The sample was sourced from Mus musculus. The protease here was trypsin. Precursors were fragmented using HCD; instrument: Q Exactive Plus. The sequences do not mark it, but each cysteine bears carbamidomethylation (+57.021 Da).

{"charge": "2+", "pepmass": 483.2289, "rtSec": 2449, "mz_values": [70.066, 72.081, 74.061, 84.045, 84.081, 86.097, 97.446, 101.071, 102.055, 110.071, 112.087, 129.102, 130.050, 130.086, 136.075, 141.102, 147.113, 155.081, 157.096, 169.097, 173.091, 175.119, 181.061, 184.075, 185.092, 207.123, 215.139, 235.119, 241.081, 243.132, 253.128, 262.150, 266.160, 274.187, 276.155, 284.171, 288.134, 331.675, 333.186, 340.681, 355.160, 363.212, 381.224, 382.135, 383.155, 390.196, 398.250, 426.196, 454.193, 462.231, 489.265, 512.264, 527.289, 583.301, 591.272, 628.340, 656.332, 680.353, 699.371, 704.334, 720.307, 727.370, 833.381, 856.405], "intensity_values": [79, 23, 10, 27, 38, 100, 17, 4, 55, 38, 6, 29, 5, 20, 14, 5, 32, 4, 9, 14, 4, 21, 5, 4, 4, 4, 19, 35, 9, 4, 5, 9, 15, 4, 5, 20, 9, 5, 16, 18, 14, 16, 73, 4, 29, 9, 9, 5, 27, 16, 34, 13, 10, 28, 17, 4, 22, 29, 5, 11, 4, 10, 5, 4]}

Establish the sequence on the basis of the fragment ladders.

The precursor m/z of 483.2289 at charge 2+ translates to a neutral mass of 964.443 Da.

From a start of water plus a proton (19.018), the y ions read from the C-terminal end:
y1 147.113: +128.095 = K
y2 284.171: +137.058 = H
y3 381.224: +97.053 = P
y4 512.264: +131.040 = M
y5 583.301: +71.037 = A
y6 680.353: +97.052 = P
Last y ion to MH+: 285.10 = a gap, left open

With a proton (1.007) as the starting point, the b ladder from the N-terminus reads:
b 383.155: +382.148 = a gap, left open
b 454.193: +71.038 = A

Sequence with mass gaps: [285.10 Da]PAMPHK.

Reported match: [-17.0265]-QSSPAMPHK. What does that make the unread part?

[-17.0265]-QSS accounts for the 285.10 gap (calc. 285.096).
Whole peptide: calculated 964.444 Da, measured 964.443.

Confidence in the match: high
Annotated peaks: 70.066 immonium P; 84.045 a(1); 84.081 immonium K-NH3; 101.071 immonium Q; 110.071 immonium H; 129.102 y(1)-H2O; 130.086 y(1)-NH3; 147.113 y(1); 181.061 b(2)-H2O; 266.160 y(2)-H2O; 284.171 y(2); 340.681 y(6) 2+; 355.160 a(4); 363.212 y(3)-H2O; 381.224 y(3); 383.155 b(4); 426.196 a(5); 454.193 b(5); 512.264 y(4); 583.301 y(5); 680.353 y(6)